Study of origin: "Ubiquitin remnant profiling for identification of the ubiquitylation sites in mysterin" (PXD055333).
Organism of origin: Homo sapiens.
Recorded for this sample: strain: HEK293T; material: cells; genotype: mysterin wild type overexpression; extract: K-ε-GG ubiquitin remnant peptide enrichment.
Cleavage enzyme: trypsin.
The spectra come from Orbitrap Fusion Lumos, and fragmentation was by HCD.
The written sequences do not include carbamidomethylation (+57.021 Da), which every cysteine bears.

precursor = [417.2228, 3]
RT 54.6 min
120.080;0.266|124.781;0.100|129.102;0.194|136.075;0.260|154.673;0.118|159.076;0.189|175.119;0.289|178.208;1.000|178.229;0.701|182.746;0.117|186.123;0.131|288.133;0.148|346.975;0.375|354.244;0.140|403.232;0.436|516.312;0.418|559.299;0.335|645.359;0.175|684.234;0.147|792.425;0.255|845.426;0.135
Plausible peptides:
* ASGK(gg)FELLDR, 99%
Elemental formula: C54H88N16O18
Error: +0.3 ppm
Explained intensity: 34%
Cleavages seen: 6 of 9
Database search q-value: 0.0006
Neutral mass: 1248.647 Da
Marked peaks: immonium F = 120.08; b2 = 159.08; y1 = 175.12; y3 = 403.23; y4 = 516.31; y5 = 645.36; y6 = 792.43